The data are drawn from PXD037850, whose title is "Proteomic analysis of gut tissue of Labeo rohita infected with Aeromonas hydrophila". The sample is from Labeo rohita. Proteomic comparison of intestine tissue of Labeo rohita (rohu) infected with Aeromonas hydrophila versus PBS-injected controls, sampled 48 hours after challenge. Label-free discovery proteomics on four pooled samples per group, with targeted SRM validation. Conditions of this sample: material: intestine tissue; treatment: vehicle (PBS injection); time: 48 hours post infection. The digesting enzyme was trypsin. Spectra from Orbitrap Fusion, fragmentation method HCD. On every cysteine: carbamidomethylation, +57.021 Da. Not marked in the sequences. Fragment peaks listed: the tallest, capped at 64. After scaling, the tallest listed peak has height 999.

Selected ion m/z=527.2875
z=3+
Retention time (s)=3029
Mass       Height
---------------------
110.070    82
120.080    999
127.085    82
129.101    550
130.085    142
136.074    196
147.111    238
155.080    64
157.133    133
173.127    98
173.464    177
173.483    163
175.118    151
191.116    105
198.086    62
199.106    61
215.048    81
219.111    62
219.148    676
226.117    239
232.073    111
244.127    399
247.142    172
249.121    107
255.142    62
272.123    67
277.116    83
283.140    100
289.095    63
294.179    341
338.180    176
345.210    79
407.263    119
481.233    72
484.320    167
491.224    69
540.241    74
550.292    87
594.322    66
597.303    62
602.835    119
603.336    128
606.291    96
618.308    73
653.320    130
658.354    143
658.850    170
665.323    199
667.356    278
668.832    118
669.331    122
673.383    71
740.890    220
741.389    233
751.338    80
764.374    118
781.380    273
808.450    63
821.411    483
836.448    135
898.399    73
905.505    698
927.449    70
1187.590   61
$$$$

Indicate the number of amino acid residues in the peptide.
Residue count: 14.

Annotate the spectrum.
immonium F = 120.08; y(8) = 905.51; a(2) = 219.15; y(1)-18 = 129.10; y(2) = 294.18; y(12)^2 = 667.36; y(1) = 147.11; y(13)^2+i = 741.39; y(13)^2 = 740.89; b(2) = 247.14; y(12)-18^2+i = 658.85; y(12)-18^2 = 658.35; y(1)-17 = 130.09; y(11)^2+i = 603.34; y(3) = 407.26; y(11)^2 = 602.84; internal FE-28 = 249.12; internal FE = 277.12; y(11)-17^2 = 594.32; y(7) = 808.45

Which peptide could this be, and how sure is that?
VFEGNKPSNSIIFK - 0.99

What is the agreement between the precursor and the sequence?
The error is 0.0 ppm, given a calculated m/z of 527.2875.

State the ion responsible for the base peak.
The ion immonium F accounts for m/z 120.080: the immonium ion of phenylalanine.